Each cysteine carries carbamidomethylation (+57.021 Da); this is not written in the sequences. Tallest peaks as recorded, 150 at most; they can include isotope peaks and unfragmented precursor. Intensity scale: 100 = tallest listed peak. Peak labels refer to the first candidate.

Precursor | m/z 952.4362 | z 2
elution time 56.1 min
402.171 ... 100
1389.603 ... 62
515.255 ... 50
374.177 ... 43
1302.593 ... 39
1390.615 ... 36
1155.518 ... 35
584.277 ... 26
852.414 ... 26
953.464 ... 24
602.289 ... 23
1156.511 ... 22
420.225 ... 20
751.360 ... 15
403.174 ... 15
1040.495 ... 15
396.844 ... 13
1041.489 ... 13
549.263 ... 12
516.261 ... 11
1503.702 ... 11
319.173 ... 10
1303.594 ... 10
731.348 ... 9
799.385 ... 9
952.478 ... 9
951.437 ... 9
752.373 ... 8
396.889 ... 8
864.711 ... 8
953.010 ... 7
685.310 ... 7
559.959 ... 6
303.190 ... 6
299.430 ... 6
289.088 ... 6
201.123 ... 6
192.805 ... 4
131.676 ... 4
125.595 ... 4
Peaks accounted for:
y3+ +SGR: 319.173
y4+ +T: 420.225
y5+ +E: 549.263
y7+ +TT: 751.360
y8+ +T: 852.414
y10+ +ST: 1040.495
y11+ +D: 1155.518
y12+ +F: 1302.593
y13+ +S: 1389.603
b2+ +[Acetyl]-MD: 289.088
b3+ +I: 402.171
b4+ +L: 515.255
b5+ +S: 602.289
y15-H2O++: 799.385
b5-H2O+: 584.277
b6-H2O+: 731.348
a3+: 374.177
internal-LS: 201.123
b3+ 13C: 403.174
b4+ 13C: 516.261
y11+ 13C: 1156.511
y12+ 13C: 1303.594
y13+ 13C: 1390.615
What it could be:
1. [Acetyl]-MDILSFDSTTTTETSGR	99%
Modifications: acetylation on the N-terminus
Molecular formula: C78H126N20O33S
Cleavages seen: 11 of 16
Protein's organism: Homo sapiens
Stretches of unproven order: M1-D2, S8-T9, S15-R17

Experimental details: The sample is from Homo sapiens. Fragmentation mode: HCD.